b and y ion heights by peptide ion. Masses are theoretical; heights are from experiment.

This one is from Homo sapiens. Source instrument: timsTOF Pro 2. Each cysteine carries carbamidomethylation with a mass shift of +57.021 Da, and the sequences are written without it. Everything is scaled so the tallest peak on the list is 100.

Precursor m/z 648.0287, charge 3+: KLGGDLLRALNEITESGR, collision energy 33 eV
299.208,30% "b3" / 356.229,70% "b4" / 427.266,39% "b8 2+" / 545.280,26% "y10 2+" / 584.340,51% "b6"
623.331,58% "y11 2+" / 679.873,81% "y12 2+" / 697.412,51% "b13 2+" / 697.424,42% "b7" / 812.457,43% "b15 2+"
853.525,29% "b8" / 855.973,100% "b16 2+" / 1018.516,28% "y9" / 1089.553,35% "y10" / 1245.655,23% "y11"

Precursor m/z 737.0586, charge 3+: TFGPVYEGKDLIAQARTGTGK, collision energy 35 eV
306.145,48% "b3" / 502.266,32% "b5" / 604.303,72% "b11 2+" / 615.844,58% "y12 2+" / 619.352,49% "y6"
690.389,35% "y7" / 708.402,51% "y14 2+" / 772.923,100% "y15 2+" / 795.912,69% "b15 2+" / 818.448,13% "y8"
851.393,11% "b8" / 854.455,91% "y16 2+" / 889.485,36% "y9" / 903.989,41% "y17 2+" / 952.515,52% "y18 2+"
981.026,40% "y19 2+" / 1002.569,39% "y10" / 1207.599,28% "b11"

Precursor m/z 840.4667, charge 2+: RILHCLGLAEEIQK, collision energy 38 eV
275.171,100% "y2" / 388.255,41% "y3" / 517.298,85% "y4" / 520.335,77% "b4" / 646.341,63% "y5"
793.450,23% "b6" / 830.462,45% "y7" / 850.472,56% "b7" / 963.556,25% "b8" / 1000.567,61% "y9"
1163.635,30% "b10" / 1405.762,77% "b12"

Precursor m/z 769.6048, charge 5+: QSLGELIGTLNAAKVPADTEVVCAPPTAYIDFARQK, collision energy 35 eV
275.171,14% "y2" / 325.193,13% "y5 2+" / 329.182,9% "b3" / 382.706,17% "y6 2+" / 386.203,18% "b4"
502.310,5% "y4" / 515.246,9% "b5" / 556.298,18% "y9 2+" / 606.822,10% "y10 2+" / 628.330,17% "b6"
649.378,16% "y5" / 655.349,14% "y11 2+" / 698.893,14% "b14 2+" / 703.875,100% "y12 2+" / 739.394,21% "y13 2+"
741.414,18% "b7" / 748.428,6% "b15 2+" / 764.405,36% "y6" / 796.954,15% "b16 2+" / 798.436,15% "b8"
819.409,71% "y14 2+" / 868.943,45% "y15 2+" / 877.489,15% "y7" / 899.483,9% "b9" / 918.477,16% "y16 2+"
940.510,11% "b19 2+" / 982.999,7% "y17 2+" / 1005.031,13% "b20 2+" / 1012.567,9% "b10" / 1033.522,14% "y18 2+"
1040.552,8% "y8" / 1054.565,49% "b21 2+" / 1111.589,10% "y9" / 1126.610,8% "b11" / 1175.081,3% "y21 2+"
1197.647,9% "b12" / 1212.637,7% "y10" / 1268.684,9% "b13" / 1309.690,29% "y11" / 1406.743,10% "y12"
1477.780,12% "y13" / 1495.848,9% "b15"

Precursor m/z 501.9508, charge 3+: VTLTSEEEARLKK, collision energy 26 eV
201.123,3% "b2" / 275.208,2% "y2" / 308.219,1% "y5 2+" / 314.207,1% "b3" / 372.740,4% "y6 2+"
388.292,4% "y3" / 415.255,2% "b4" / 437.261,2% "y7 2+" / 501.783,6% "y8 2+" / 502.287,8% "b5"
544.393,4% "y4" / 545.299,26% "y9 2+" / 595.822,67% "y10 2+" / 615.322,2% "b11 2+" / 615.430,7% "y5"
631.330,1% "b6" / 652.364,100% "y11 2+" / 679.370,1% "b12 2+" / 702.888,67% "y12 2+" / 744.473,7% "y6"
760.372,1% "b7" / 873.515,10% "y7" / 889.415,1% "b8" / 960.452,1% "b9" / 1002.558,8% "y8"
1089.590,8% "y9" / 1116.553,1% "b10" / 1190.638,5% "y10" / 1229.637,1% "b11"

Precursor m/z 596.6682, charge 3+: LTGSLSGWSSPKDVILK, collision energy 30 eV
359.193,18% "b4" / 472.349,21% "y4" / 559.309,27% "b6" / 586.837,34% "y10 2+" / 615.348,26% "y11 2+"
616.330,20% "b7" / 658.828,23% "b13 2+" / 658.864,100% "y12 2+" / 708.362,24% "b14 2+" / 715.406,27% "y13 2+"
758.922,47% "y14 2+" / 787.433,99% "y15 2+" / 802.409,7% "b8" / 812.524,27% "y7" / 821.446,22% "b16 2+"
837.957,70% "y16 2+" / 899.556,27% "y8" / 986.588,24% "y9" / 1172.667,25% "y10" / 1316.721,14% "y12"
1528.801,7% "b15"

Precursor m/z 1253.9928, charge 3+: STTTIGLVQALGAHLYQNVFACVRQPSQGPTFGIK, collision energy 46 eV
504.266,100% "b5" / 707.894,69% "y13 2+" / 773.440,36% "b8" / 896.962,64% "y16 2+" / 901.499,36% "b9"
972.536,58% "b10" / 1003.517,66% "y18 2+" / 1365.213,44% "b25 2+" / 1414.780,7% "y13"

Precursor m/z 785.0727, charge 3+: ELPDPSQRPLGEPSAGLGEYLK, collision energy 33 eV
243.134,72% "b2" / 390.219,88% "y7 2+" / 715.880,85% "y14 2+" / 779.430,100% "y7" / 850.467,82% "y8"
937.499,40% "y9" / 950.002,68% "y18 2+" / 1007.516,73% "y19 2+" / 1034.552,16% "y10" / 1056.042,57% "y20 2+"
1104.053,51% "b21 2+" / 1220.616,52% "y12"

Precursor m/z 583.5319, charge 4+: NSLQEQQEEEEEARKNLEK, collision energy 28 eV
147.113,4% "y1" / 315.166,10% "b3" / 443.225,41% "b4" / 494.283,36% "y8 2+" / 558.804,99% "y9 2+"
572.267,24% "b5" / 623.325,49% "y10 2+" / 687.847,50% "y11 2+" / 700.326,30% "b6" / 752.368,100% "y12 2+"
816.397,44% "y13 2+" / 828.385,27% "b7" / 858.516,38% "y7" / 880.427,32% "y14 2+" / 1008.977,32% "y16 2+"

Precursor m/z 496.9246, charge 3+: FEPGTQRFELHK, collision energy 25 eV
277.118,9% "b2" / 284.172,6% "y2" / 397.256,6% "y3" / 408.704,12% "b7 2+" / 526.298,12% "y4"
529.791,9% "y8 2+" / 558.301,23% "y9 2+" / 606.828,100% "y10 2+" / 671.349,8% "y11 2+" / 673.367,4% "y5"
816.400,10% "b7" / 1058.574,4% "y8" / 1115.596,4% "y9" / 1205.595,8% "b10"

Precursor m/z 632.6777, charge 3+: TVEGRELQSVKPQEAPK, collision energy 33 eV
244.166,48% "y2" / 315.203,48% "y3" / 330.166,33% "b3" / 500.757,100% "b9 2+" / 669.357,55% "y6"
672.331,27% "b6" / 791.415,64% "b14 2+" / 797.452,70% "y7" / 848.455,66% "y15 2+" / 1099.574,53% "b10"